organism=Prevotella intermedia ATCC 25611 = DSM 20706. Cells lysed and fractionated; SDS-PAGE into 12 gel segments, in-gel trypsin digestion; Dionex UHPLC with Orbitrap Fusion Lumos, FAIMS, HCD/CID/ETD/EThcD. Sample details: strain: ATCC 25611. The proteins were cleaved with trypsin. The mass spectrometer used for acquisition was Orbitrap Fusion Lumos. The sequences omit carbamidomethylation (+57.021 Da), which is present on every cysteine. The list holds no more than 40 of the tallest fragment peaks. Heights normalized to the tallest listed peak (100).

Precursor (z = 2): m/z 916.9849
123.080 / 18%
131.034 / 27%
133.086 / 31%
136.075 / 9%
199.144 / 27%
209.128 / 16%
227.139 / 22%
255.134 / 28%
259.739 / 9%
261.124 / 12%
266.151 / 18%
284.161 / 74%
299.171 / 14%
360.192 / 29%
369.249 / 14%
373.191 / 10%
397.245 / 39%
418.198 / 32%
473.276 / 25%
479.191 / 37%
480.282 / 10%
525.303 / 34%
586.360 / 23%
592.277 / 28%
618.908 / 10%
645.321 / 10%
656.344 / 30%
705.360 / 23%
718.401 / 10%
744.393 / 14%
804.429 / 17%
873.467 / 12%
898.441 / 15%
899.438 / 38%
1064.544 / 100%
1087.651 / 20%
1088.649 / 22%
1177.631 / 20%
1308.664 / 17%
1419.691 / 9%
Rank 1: (ac)-ALGIQMIPYVLICDGK
Chance of being right: 90%
Competing matches: none in contention
Monoisotopic mass: 1831.9576 Da; Mass error: -1.3 ppm; Explained intensity: 68%; Backbone bonds with an ion: 10 of 15; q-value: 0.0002; Order taken from the database: A1-L2, P8-Y9, C13-K16
Ions assigned: 479.191 is y4 | 592.277 is y5 +I | 705.360 is y6 +L | 804.429 is y7 +V | 1064.544 is y9 +PY | 1177.631 is y10 +I | 1308.664 is y11 +M | 227.139 is b2 +(ac)-AL | 284.161 is b3 +G | 397.245 is b4 +I | 525.303 is b5 +Q | 656.344 is b6 +M | 1419.691 is y12-NH3 | 209.128 is b2-H2O | 266.151 is b3-H2O | 199.144 is a2 | 369.249 is a4 | 261.124 is PY internal | 299.171 is GIQ internal | 360.192 is PYV internal | 373.191 is IQM internal | 473.276 is IPYV internal | 586.360 is PYVLI internal | 136.075 is imm. Y